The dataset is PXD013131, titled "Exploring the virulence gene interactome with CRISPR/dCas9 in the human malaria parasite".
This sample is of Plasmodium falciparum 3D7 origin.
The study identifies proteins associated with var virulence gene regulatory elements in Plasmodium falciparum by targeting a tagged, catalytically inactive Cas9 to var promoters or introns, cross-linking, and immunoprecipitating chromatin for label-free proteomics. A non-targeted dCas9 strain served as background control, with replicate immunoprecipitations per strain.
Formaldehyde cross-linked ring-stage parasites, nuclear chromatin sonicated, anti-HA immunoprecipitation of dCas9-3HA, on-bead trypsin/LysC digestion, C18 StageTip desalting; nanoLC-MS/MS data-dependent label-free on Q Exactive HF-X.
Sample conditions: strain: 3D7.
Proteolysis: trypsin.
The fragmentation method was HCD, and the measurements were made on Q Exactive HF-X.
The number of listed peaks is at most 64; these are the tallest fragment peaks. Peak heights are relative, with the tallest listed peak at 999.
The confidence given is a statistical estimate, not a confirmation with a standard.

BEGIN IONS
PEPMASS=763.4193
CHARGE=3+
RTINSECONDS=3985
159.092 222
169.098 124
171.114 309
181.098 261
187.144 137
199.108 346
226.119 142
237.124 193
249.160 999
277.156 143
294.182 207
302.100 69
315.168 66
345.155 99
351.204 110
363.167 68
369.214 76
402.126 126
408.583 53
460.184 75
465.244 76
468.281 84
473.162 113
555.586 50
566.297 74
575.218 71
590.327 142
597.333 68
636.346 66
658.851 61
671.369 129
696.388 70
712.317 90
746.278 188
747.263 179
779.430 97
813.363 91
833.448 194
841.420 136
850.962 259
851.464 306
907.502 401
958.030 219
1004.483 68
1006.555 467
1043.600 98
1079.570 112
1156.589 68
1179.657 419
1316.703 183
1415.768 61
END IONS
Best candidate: YIPTLGVEVHPLKFQTNFGK [0.99]
Elemental formula: C109H166N26O28; Intensity explained: 64%; Source protein: GTP-binding nuclear protein Ran (P38545); Species: Plasmodium falciparum; Neutral mass: 2287.236 Da; Residues whose order the peaks leave open: Y1-I2, G6-E8, P11-K13, F14-Q15, F18-K20
Interpreted peaks:
int(LG)	171.114
int(PT-18)	181.098
int(PT)	199.108
a2	249.160
b2	277.156
int(TNF-18)	345.155
y3	351.204
int(TNF)	363.167
int(PTLG)	369.214
y4	465.244
int(PTLGV)	468.281
y5	566.297
y10(2+)	590.327
y11(2+)	658.851
y18(3+)	671.369
y7	841.420
y15(2+)	850.962
y15(2+)+i	851.464
y16(2+)	907.502
y17(2+)	958.030
y18(2+)	1006.555
y10	1179.657
y11	1316.703
y12	1415.768